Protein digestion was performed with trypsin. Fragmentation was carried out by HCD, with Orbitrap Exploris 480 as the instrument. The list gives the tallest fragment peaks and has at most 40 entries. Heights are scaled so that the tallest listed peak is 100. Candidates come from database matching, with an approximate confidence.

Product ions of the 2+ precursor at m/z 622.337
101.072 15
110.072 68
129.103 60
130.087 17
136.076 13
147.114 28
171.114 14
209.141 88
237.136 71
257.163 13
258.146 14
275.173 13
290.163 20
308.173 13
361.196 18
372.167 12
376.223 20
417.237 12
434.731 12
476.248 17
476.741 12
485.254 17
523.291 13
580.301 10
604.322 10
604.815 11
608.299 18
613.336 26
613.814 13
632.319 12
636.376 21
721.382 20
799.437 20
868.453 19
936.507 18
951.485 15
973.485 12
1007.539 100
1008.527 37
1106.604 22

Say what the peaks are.
y8 1007.539, a2 209.141, b2 237.136, Imm-H 110.072, y1-H2O 129.103, y1 147.114, parent-H2O^2+ 613.336, y9 1106.604, y5 636.376, y3 376.223, y6 799.437, b3-H2O 290.163, b6 721.382, b7 868.453, b5 608.299, b6^2+ 361.196, y7 936.507, b8-H2O^2+ 476.248, y1-NH3 130.087, b8^2+ 485.254, b8-H2O 951.485, Imm-Q 101.072, int. VA 171.114, y2-NH3 258.146, y4 523.291, Imm-Y 136.076, y2-H2O 257.163, y2 275.173, b3 308.173, b7^2+ 434.731, int. AHY 372.167, a5 580.301

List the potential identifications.
HVAHYLFTQK, firm, 99%